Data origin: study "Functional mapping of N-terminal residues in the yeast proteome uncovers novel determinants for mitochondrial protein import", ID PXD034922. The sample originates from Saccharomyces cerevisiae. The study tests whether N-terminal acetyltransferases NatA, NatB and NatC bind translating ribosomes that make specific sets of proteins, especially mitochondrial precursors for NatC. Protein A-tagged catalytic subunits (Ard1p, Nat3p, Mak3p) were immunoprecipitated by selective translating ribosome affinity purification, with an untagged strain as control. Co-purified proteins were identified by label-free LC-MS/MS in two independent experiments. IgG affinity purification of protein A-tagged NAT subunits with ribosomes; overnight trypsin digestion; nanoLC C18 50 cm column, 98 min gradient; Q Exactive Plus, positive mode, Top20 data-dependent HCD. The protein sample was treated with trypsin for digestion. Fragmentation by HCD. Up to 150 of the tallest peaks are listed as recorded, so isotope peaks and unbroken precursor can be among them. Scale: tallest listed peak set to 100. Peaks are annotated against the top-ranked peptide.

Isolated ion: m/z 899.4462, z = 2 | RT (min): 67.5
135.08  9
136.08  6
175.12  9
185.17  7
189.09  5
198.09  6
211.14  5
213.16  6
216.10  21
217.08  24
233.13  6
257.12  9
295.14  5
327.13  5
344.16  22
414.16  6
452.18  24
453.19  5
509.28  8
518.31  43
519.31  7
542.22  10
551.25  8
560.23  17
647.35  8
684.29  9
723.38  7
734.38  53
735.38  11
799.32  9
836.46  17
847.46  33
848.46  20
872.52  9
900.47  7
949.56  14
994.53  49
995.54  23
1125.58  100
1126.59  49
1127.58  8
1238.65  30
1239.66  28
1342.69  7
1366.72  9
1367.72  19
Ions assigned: 175.12 [y_1 +R], 518.31 [y_4 +PFV], 647.35 [y_5 +E], 734.38 [y_6 +S], 847.46 [y_7 +L], 994.53 [y_8 +F], 1125.58 [y_9 +M], 1238.65 [y_10 +I], 1366.72 [y_11 +Q], 217.08 [b_2 +SE], 560.23 [b_5 +SQQ], 414.16 [b_4-H2O], 542.22 [b_5-H2O], 189.09 [a_2], 198.09 [internal-SQ-H2O], 216.10 [internal-SQ], 257.12 [internal-QQ], 344.16 [internal-SQQ], 519.31 [y_4 iso1], 735.38 [y_6 iso1], 848.46 [y_7 iso1], 995.54 [y_8 iso1], 1126.59 [y_9 iso1], 1239.66 [y_10 iso1]
Likeliest peptide: SESQQIMFLSEPFVR
Probability: 99%
Mods: none; Chemical formula: C80H124N20O25S; Calculated mass: 1796.8767 Da; Mass error: +0.6 ppm; Matched intensity: 74%; Cleavages seen: 10 of 14; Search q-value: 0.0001; Organism: Saccharomyces cerevisiae; Order not shown by the fragments: S1-E2, S3-Q4, P12-V14